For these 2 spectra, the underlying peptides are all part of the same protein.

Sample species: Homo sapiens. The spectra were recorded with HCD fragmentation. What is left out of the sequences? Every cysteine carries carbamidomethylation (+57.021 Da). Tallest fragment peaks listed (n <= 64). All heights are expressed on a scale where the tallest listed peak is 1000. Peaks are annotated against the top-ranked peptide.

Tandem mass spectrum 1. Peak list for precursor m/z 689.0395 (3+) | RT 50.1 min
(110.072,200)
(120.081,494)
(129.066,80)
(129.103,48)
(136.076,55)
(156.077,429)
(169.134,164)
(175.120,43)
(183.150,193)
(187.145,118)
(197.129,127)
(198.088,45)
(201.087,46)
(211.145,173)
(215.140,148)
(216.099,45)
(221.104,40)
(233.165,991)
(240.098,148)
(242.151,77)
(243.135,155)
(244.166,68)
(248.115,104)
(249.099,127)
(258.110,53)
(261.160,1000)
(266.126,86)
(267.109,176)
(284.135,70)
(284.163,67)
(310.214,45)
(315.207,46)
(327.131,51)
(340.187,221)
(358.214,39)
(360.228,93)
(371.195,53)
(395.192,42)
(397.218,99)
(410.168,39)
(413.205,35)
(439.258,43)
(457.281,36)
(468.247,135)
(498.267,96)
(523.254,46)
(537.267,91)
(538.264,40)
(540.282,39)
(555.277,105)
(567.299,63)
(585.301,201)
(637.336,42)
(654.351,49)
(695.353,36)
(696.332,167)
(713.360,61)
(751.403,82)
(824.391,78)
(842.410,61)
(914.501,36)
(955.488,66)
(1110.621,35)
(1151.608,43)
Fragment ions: 156.077 y1, 284.135 y2, 397.218 y3, 498.267 y4, 585.301 y5, 713.360 y6, 842.410 y7, 955.488 y8, 1151.608 y10, 261.160 b2, 360.228 b3, 457.281 b4, 914.501 b8, 1110.621 b10, 266.126 y2-H2O, 267.109 y2-NH3, 695.353 y6-H2O, 696.332 y6-NH3, 824.391 y7-H2O, 233.165 a2, 169.134 int. VP-CO, 183.150 int. PL-CO, 187.145 int. TL-CO, 197.129 int. VP, 198.088 int. QS-H2O, 211.145 int. PL, 215.140 int. TL, 216.099 int. QS, 240.098 int. EQ-H2O, 242.151 int. LQ, 243.135 int. LE, 258.110 int. EQ, 284.163 int. SPV, 310.214 int. LVP, 340.187 int. PLE, 371.195 int. LEQ, 439.258 int. VPLE, 468.247 int. PLEQ, 555.277 int. PLEQS, 654.351 int. PVLEQS, 110.072 immonium H, 120.081 immonium F
Top hit: FLVPLEQSPVLEQSTLQH (0.99)

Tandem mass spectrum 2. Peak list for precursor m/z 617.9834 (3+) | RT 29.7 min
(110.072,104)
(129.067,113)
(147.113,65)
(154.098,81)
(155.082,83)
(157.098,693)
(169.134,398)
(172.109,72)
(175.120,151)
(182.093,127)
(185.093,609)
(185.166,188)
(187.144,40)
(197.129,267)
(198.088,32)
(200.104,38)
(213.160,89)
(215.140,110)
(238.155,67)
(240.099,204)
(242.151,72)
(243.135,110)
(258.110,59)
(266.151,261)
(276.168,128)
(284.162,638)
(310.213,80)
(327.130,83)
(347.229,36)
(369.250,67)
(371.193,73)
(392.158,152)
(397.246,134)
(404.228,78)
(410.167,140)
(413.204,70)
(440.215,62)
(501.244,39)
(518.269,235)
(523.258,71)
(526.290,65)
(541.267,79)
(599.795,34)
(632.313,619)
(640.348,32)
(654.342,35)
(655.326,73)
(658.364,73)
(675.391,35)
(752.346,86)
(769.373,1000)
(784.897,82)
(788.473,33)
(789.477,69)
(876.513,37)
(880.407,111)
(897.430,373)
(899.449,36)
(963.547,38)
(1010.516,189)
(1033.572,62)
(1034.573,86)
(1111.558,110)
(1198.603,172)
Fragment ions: 175.120 y1, 276.168 y2, 404.228 y3, 518.269 y4, 632.313 y5, 769.373 y6, 897.430 y7, 1010.516 y8, 1111.558 y9, 1198.603 y10, 784.897 y13²⁺, 185.093 b2, 284.162 b3, 397.246 b4, 526.290 b5, 654.342 b6, 501.244 y4-NH3, 752.346 y6-NH3, 880.407 y7-NH3, 440.215 y7-H2O²⁺, 266.151 b3-H2O, 157.098 a2, 369.250 a4, 169.134 int. PV-CO, 185.166 int. VL-CO, 187.144 int. TL-CO, 197.129 int. PV, 213.160 int. VL, 215.140 int. TL, 240.099 int. EQ-H2O, 242.151 int. LQ, 243.135 int. LE, 258.110 int. EQ, 310.213 int. PVL, 371.193 int. LEQ, 110.072 immonium H
Top hit: SPVLEQSTLQHNNQTR (0.99)

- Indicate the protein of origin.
  DNA-(apurinic or apyrimidinic site) endonuclease 2 (APEX2, Q9UBZ4).

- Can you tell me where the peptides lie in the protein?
  FLVPLEQSPVLEQSTLQH (342-359), SPVLEQSTLQHNNQTR (349-364).

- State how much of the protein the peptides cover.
  In residues: 23 of 518, or 4%.